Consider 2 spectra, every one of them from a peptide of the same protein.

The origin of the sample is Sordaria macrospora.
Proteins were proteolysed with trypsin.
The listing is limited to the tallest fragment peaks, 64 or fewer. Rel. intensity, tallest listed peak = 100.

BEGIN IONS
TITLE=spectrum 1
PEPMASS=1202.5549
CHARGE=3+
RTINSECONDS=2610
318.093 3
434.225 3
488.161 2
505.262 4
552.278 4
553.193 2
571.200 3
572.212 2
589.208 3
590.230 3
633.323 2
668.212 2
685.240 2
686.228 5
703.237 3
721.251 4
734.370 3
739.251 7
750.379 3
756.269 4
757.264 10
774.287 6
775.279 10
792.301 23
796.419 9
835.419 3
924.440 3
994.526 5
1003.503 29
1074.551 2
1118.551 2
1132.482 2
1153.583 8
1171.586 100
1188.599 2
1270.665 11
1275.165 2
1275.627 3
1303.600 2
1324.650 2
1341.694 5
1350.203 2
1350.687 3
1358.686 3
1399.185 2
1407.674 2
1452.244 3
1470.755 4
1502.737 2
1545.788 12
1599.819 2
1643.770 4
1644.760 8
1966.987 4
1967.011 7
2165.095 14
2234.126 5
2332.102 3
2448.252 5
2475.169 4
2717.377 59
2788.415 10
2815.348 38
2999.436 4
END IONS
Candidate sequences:
  SDDSTTNAPATAAAS(ph)PTPAAEKEAVPAPATTQAGETK [90%]
  SDDSTTNAPATAAASPT(ph)PAAEKEAVPAPATTQAGETK [10%]
Ion assignments for the first candidate: [(318.093, "b3"), (434.225, "y4"), (488.161, "b5-18"), (505.262, "y5"), (589.208, "b6-18"), (633.323, "y6"), (721.251, "b7"), (734.370, "y7"), (774.287, "b8-18"), (775.279, "b8-17"), (792.301, "b8"), (835.419, "y8"), (1003.503, "y10"), (1074.551, "y11"), (1132.482, "b12"), (1153.583, "y12-18"), (1171.586, "y12"), (1188.599, "y25-98^2"), (1270.665, "y13"), (1324.650, "y14-17"), (1341.694, "y14"), (1358.686, "y29-98^2"), (1399.185, "y29-17^2"), (1407.674, "y29^2"), (1470.755, "y15"), (1644.760, "y34^2"), (1967.011, "y20"), (2165.095, "y22"), (2234.126, "y23-98"), (2332.102, "y23"), (2999.436, "y31")]

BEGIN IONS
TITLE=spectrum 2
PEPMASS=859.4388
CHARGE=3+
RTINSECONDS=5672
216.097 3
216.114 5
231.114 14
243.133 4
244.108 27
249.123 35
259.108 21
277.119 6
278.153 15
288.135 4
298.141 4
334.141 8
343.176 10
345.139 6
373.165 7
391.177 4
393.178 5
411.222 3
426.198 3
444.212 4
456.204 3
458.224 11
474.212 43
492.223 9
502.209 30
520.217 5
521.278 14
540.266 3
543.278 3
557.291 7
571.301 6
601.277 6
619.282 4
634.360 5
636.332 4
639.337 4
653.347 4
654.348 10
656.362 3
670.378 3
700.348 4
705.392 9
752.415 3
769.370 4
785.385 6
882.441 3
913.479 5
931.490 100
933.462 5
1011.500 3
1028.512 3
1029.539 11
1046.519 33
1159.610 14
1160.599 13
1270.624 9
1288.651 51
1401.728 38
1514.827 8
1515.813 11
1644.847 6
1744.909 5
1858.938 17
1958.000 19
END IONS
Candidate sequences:
  EFGWVVNTELIELDPEAIKDMK [99%]
Ion assignments: [(216.097, "int NT"), (216.114, "int GW-28"), (243.133, "int EL"), (244.108, "int GW"), (249.123, "a2"), (259.108, "b2-18"), (277.119, "b2"), (278.153, "y2"), (298.141, "int PEA"), (334.141, "b3"), (343.176, "int GWV"), (345.139, "int NTE"), (391.177, "int FGW"), (393.178, "y3"), (411.222, "int PEAI"), (458.224, "int NTEL"), (492.223, "a4"), (502.209, "b4-18"), (520.217, "b4"), (521.278, "y4"), (571.301, "y10-18^2"), (601.277, "b5-18"), (619.282, "b5"), (634.360, "y5"), (654.348, "int PEAIKD"), (700.348, "b6-18"), (705.392, "y6"), (913.479, "y8-18"), (931.490, "y8"), (933.462, "b8"), (1028.512, "y9-18"), (1046.519, "y9"), (1159.610, "y10"), (1270.624, "b11-18"), (1288.651, "b11"), (1401.728, "y12"), (1514.827, "y13"), (1744.909, "y15"), (1858.938, "y16"), (1958.000, "y17")]

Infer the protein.
PWWP domain-containing protein (SMACR_04341, A0A8S9A1I4).

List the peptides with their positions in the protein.
SDDSTTNAPATAAASPTPAAEKEAVPAPATTQAGETK (2-38), EFGWVVNTELIELDPEAIKDMK (245-266).

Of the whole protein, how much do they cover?
59 of 641 residues, which is 9%.